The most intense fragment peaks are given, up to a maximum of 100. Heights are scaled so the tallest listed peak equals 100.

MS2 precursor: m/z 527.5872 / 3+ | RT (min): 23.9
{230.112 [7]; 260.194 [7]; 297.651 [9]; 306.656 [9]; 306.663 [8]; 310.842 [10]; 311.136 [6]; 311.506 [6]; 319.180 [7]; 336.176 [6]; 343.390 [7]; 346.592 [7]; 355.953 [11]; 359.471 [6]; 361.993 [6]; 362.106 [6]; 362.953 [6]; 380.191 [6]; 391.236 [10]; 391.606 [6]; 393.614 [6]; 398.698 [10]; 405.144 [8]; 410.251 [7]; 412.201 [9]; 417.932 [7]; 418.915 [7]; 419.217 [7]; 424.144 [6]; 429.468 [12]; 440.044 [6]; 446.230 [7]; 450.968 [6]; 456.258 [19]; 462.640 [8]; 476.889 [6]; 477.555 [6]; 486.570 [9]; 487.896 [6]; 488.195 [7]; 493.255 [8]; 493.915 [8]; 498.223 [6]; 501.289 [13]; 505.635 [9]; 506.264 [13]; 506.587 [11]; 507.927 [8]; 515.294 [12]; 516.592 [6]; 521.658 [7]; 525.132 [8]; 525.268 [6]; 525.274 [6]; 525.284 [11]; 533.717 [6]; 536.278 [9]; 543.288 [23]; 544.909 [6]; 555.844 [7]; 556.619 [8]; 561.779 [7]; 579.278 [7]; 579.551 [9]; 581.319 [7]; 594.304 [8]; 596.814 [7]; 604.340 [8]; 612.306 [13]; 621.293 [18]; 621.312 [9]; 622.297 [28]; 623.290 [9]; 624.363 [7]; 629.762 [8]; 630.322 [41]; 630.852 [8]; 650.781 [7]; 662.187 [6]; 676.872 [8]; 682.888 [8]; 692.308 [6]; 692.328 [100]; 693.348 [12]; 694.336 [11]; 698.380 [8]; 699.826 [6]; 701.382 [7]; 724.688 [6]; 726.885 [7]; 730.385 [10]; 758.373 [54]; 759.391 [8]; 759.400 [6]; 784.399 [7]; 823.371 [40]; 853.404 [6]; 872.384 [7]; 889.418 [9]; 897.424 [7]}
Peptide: DARLSSQMADDMLK [99%]
Modifications: none; Formula: C63H109N19O24S2; Monoisotopic mass: 1579.7334 Da; Precursor error: +4.0 ppm; Intensity explained: 38%; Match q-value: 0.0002; Protein's organism: Mus musculus; Precursor neutral mass: 1579.740 Da
Annotation: y2+ (260.194), y3+ (391.236), y4+ (506.264), y5+ (621.293), y6+ (692.328), y7+ (823.371), b4+ (456.258), b5+ (543.288), b6+ (630.322), b7+ (758.373), b8+ (889.418), b5-H2O+ (525.274), b6-H2O+ (612.306), b6-H2O++ (306.656), b8-NH3+ (872.384), a5+ (515.294), a7+ (730.385)

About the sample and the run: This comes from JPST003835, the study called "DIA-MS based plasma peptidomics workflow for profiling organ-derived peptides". Sample from Mus musculus. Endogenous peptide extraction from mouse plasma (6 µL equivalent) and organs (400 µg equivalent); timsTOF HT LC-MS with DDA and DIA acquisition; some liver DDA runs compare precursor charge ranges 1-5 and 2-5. Conditions of this sample: material: pancreas; extract: endogenous peptide extract. Undigested sample; no protease applied. The spectra were recorded on timsTOF HT.